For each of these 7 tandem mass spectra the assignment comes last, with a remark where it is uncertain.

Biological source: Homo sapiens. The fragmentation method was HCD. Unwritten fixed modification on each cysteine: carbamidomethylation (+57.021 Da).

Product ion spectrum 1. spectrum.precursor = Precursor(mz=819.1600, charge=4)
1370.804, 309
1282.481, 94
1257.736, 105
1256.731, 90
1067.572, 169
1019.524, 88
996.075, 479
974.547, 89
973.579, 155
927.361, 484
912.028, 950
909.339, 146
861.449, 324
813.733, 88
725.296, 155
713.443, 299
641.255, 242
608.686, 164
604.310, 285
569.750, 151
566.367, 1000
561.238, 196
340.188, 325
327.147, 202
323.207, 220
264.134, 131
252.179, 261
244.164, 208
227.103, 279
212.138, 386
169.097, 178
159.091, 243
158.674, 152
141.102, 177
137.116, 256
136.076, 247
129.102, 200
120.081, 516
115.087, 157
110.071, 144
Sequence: [+42.0106]-CDTPPPCPRCPAPELLGGPSVFLFPPKPK (prob. 90%)
Calculated monoisotopic mass: 3272.6185 Da; Mass error: -2.3 ppm; Taxon: Homo sapiens
Annotation:
1370.804, 309 (y13)
1282.481, 94 (?)
1257.736, 105 (y11 isotope)
1256.731, 90 (y11)
1067.572, 169 (y20-NH3 2+)
1019.524, 88 (?)
996.075, 479 (y19 2+)
974.547, 89 (?)
973.579, 155 (y8)
927.361, 484 (?)
912.028, 950 (y17 2+)
909.339, 146 (?)
861.449, 324 (?)
813.733, 88 (?)
725.296, 155 (?)
713.443, 299 (y6)
641.255, 242 (?)
608.686, 164 (?)
604.310, 285 (?)
569.750, 151 (?)
566.367, 1000 (y5)
561.238, 196 (?)
340.188, 325 (int PEL)
327.147, 202 (?)
323.207, 220 (int PPK)
264.134, 131 (?)
252.179, 261 (?)
244.164, 208 (y2)
227.103, 279 (int PE)
212.138, 386 (?)
169.097, 178 (int PA)
159.091, 243 (?)
158.674, 152 (?)
141.102, 177 (int PA-CO)
137.116, 256 (?)
136.076, 247 (?)
129.102, 200 (y1-H2O)
120.081, 516 (F immonium)
115.087, 157 (?)
110.071, 144 (?)

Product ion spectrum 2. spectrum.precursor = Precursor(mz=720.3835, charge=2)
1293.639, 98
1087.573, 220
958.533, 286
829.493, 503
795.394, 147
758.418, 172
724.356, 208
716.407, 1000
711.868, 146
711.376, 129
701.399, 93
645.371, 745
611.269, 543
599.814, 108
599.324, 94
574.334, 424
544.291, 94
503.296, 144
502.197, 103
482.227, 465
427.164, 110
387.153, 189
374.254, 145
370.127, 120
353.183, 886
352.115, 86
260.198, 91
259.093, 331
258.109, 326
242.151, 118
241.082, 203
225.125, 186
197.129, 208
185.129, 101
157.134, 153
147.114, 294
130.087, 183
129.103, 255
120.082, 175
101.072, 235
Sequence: [-17.0265]-QLQEELAAAERAK (prob. 99%)
Calculated monoisotopic mass: 1438.7416 Da; Mass error: +7.5 ppm; Taxon: Homo sapiens
Annotation:
1293.639, 98 (b12)
1087.573, 220 (y10)
958.533, 286 (y9)
829.493, 503 (y8)
795.394, 147 (b7)
758.418, 172 (?)
724.356, 208 (b6)
716.407, 1000 (y7)
711.868, 146 (precursor-NH3 2+)
711.376, 129 (precursor-H2O 2+)
701.399, 93 (?)
645.371, 745 (y6)
611.269, 543 (b5)
599.814, 108 (y11-NH3 2+)
599.324, 94 (y11-H2O 2+)
574.334, 424 (y5)
544.291, 94 (y10 2+)
503.296, 144 (y4)
502.197, 103 (?)
482.227, 465 (b4)
427.164, 110 (?)
387.153, 189 (int QEE)
374.254, 145 (y3)
370.127, 120 (?)
353.183, 886 (b3)
352.115, 86 (?)
260.198, 91 (?)
259.093, 331 (int EE)
258.109, 326 (int QE)
242.151, 118 (int LQ)
241.082, 203 (int EE-H2O)
225.125, 186 (b2)
197.129, 208 (a2)
185.129, 101 (int LA)
157.134, 153 (int LA-CO)
147.114, 294 (y1)
130.087, 183 (y1-NH3)
129.103, 255 (y1-H2O)
120.082, 175 (?)
101.072, 235 (Q immonium)

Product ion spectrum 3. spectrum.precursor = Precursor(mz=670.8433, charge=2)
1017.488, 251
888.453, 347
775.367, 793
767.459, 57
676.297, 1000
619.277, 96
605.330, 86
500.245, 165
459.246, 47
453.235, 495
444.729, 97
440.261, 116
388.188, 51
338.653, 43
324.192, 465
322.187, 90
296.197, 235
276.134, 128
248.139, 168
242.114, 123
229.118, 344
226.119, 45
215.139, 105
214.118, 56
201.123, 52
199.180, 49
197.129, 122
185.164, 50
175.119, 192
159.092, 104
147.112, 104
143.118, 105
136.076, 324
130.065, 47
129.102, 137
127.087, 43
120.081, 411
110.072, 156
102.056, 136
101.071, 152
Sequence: [-17.0265]-QLVEIVGCHFR (prob. 99%)
Calculated monoisotopic mass: 1339.6707 Da; Mass error: +1.0 ppm; Taxon: Homo sapiens
Annotation:
1017.488, 251 (y8)
888.453, 347 (y7)
775.367, 793 (y6)
767.459, 57 (?)
676.297, 1000 (y5)
619.277, 96 (y4)
605.330, 86 (?)
500.245, 165 (y8-H2O 2+)
459.246, 47 (y3)
453.235, 495 (b4)
444.729, 97 (y7 2+)
440.261, 116 (?)
388.188, 51 (y6 2+)
338.653, 43 (y5 2+)
324.192, 465 (b3)
322.187, 90 (y2)
296.197, 235 (a3)
276.134, 128 (?)
248.139, 168 (?)
242.114, 123 (?)
229.118, 344 (int VE)
226.119, 45 (?)
215.139, 105 (?)
214.118, 56 (?)
201.123, 52 (int VE-CO)
199.180, 49 (?)
197.129, 122 (a2)
185.164, 50 (?)
175.119, 192 (y1)
159.092, 104 (?)
147.112, 104 (?)
143.118, 105 (?)
136.076, 324 (?)
130.065, 47 (?)
129.102, 137 (?)
127.087, 43 (?)
120.081, 411 (F immonium)
110.072, 156 (H immonium)
102.056, 136 (E immonium)
101.071, 152 (Q immonium)

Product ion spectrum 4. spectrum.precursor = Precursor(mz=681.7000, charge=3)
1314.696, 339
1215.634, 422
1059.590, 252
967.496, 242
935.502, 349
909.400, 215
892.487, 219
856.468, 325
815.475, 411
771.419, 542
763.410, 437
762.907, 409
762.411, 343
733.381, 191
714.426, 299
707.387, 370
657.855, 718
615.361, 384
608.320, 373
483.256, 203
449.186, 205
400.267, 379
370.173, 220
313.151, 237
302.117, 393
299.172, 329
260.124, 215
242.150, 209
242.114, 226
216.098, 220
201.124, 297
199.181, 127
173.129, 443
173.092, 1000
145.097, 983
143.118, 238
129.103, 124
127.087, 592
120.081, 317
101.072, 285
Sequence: TASAGIQVVGDDLTVTNPKR isolated at M+1 (prob. 90%)
Calculated monoisotopic mass: 2041.0804 Da; Taxon: Homo sapiens
Annotation:
1314.696, 339 (y12)
1215.634, 422 (y11)
1059.590, 252 (?)
967.496, 242 (?)
935.502, 349 (y18 2+)
909.400, 215 (?)
892.487, 219 (?)
856.468, 325 (y16 2+)
815.475, 411 (y7)
771.419, 542 (y14 2+)
763.410, 437 (y14-NH3 2+ isotope)
762.907, 409 (y14-NH3 2+)
762.411, 343 (y14-H2O 2+)
733.381, 191 (?)
714.426, 299 (y6)
707.387, 370 (y13 2+)
657.855, 718 (y12 2+)
615.361, 384 (y5)
608.320, 373 (y11 2+)
483.256, 203 (b6-H2O)
449.186, 205 (?)
400.267, 379 (y3)
370.173, 220 (b5-H2O)
313.151, 237 (b4-H2O)
302.117, 393 (?)
299.172, 329 (int GIQ)
260.124, 215 (b3)
242.150, 209 (int IQ)
242.114, 226 (b3-H2O)
216.098, 220 (int TN)
201.124, 297 (int TV)
199.181, 127 (?)
173.129, 443 (int TV-CO)
173.092, 1000 (b2)
145.097, 983 (a2)
143.118, 238 (?)
129.103, 124 (?)
127.087, 592 (?)
120.081, 317 (?)
101.072, 285 (Q immonium)

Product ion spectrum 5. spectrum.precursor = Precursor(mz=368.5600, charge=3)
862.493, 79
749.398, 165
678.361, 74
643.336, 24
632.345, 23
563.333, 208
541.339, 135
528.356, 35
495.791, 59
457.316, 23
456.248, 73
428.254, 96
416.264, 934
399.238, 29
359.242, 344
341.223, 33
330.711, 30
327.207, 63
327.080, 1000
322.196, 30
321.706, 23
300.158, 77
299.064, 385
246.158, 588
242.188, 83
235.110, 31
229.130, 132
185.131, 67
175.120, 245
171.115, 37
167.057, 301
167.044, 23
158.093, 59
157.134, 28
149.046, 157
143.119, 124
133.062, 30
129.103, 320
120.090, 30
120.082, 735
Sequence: IKLADFGLAR (prob. 45%); alternatively LKLADFGLAR (prob. 45%); alternatively LKIADFGLAR (prob. 5%)
Annotation, taking the likeliest candidate:
862.493, 79 (?)
749.398, 165 (y7)
678.361, 74 (y6)
643.336, 24 (?)
632.345, 23 (?)
563.333, 208 (y5)
541.339, 135 (b5)
528.356, 35 (?)
495.791, 59 (y9 2+)
457.316, 23 (?)
456.248, 73 (?)
428.254, 96 (int KLAD)
416.264, 934 (y4)
399.238, 29 (y4-NH3)
359.242, 344 (y3)
341.223, 33 (?)
330.711, 30 (?)
327.207, 63 (?)
327.080, 1000 (?)
322.196, 30 (?)
321.706, 23 (?)
300.158, 77 (int LAD)
299.064, 385 (?)
246.158, 588 (y2)
242.188, 83 (b2)
235.110, 31 (?)
229.130, 132 (y2-NH3)
185.131, 67 (int LA)
175.120, 245 (y1)
171.115, 37 (int GL)
167.057, 301 (?)
167.044, 23 (?)
158.093, 59 (y1-NH3)
157.134, 28 (int LA-CO)
149.046, 157 (?)
143.119, 124 (int GL-CO)
133.062, 30 (?)
129.103, 320 (?)
120.090, 30 (?)
120.082, 735 (F immonium)

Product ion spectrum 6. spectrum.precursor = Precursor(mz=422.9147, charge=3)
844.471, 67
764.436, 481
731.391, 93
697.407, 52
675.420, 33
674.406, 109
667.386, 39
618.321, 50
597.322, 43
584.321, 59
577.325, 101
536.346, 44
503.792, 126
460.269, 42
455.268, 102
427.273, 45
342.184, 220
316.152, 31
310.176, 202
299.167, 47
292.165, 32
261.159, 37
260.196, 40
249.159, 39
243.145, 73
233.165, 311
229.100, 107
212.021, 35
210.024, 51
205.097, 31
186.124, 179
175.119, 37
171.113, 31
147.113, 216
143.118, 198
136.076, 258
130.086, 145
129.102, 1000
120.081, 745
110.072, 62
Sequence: LFGGKPMIIYK (prob. 99%)
Calculated monoisotopic mass: 1265.7206 Da; Mass error: +1.3 ppm; Taxon: Homo sapiens
Annotation:
844.471, 67 (b8)
764.436, 481 (y6)
731.391, 93 (b7)
697.407, 52 (?)
675.420, 33 (?)
674.406, 109 (?)
667.386, 39 (y5)
618.321, 50 (?)
597.322, 43 (?)
584.321, 59 (?)
577.325, 101 (y10 2+)
536.346, 44 (y4)
503.792, 126 (y9 2+)
460.269, 42 (?)
455.268, 102 (int PMII)
427.273, 45 (?)
342.184, 220 (int PMI)
316.152, 31 (?)
310.176, 202 (y2)
299.167, 47 (?)
292.165, 32 (b6-NH3 2+)
261.159, 37 (b2)
260.196, 40 (?)
249.159, 39 (?)
243.145, 73 (int GGK)
233.165, 311 (a2)
229.100, 107 (int PM)
212.021, 35 (?)
210.024, 51 (?)
205.097, 31 (int FG)
186.124, 179 (int GK)
175.119, 37 (?)
171.113, 31 (?)
147.113, 216 (y1)
143.118, 198 (?)
136.076, 258 (Y immonium)
130.086, 145 (y1-NH3)
129.102, 1000 (y1-H2O)
120.081, 745 (F immonium)
110.072, 62 (?)

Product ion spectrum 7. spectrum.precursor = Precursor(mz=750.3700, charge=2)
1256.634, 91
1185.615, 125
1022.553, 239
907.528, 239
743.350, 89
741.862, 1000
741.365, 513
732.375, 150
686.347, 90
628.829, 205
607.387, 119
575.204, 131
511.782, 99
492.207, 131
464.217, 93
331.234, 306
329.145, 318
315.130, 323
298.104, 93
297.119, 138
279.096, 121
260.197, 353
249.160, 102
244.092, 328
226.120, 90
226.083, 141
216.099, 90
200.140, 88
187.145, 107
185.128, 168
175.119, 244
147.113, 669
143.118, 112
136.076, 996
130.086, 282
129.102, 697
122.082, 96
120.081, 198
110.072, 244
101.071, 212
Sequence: QDAYDGKDYIALK (prob. 99%)
Calculated monoisotopic mass: 1498.7304 Da; Mass error: -3.3 ppm
Annotation:
1256.634, 91 (?)
1185.615, 125 (y10)
1022.553, 239 (y9)
907.528, 239 (y8)
743.350, 89 (?)
741.862, 1000 (precursor-NH3 2+)
741.365, 513 (precursor-H2O 2+)
732.375, 150 (?)
686.347, 90 (y12 2+)
628.829, 205 (y11 2+)
607.387, 119 (y5)
575.204, 131 (b5-H2O)
511.782, 99 (y9 2+)
492.207, 131 (?)
464.217, 93 (int YDGK)
331.234, 306 (y3)
329.145, 318 (?)
315.130, 323 (b3)
298.104, 93 (b3-NH3)
297.119, 138 (b3-H2O)
279.096, 121 (int YD)
260.197, 353 (y2)
249.160, 102 (?)
244.092, 328 (b2)
226.120, 90 (?)
226.083, 141 (b2-H2O)
216.099, 90 (a2)
200.140, 88 (?)
187.145, 107 (?)
185.128, 168 (int IA)
175.119, 244 (?)
147.113, 669 (y1)
143.118, 112 (?)
136.076, 996 (Y immonium)
130.086, 282 (y1-NH3)
129.102, 697 (y1-H2O)
122.082, 96 (?)
120.081, 198 (?)
110.072, 244 (?)
101.071, 212 (a1)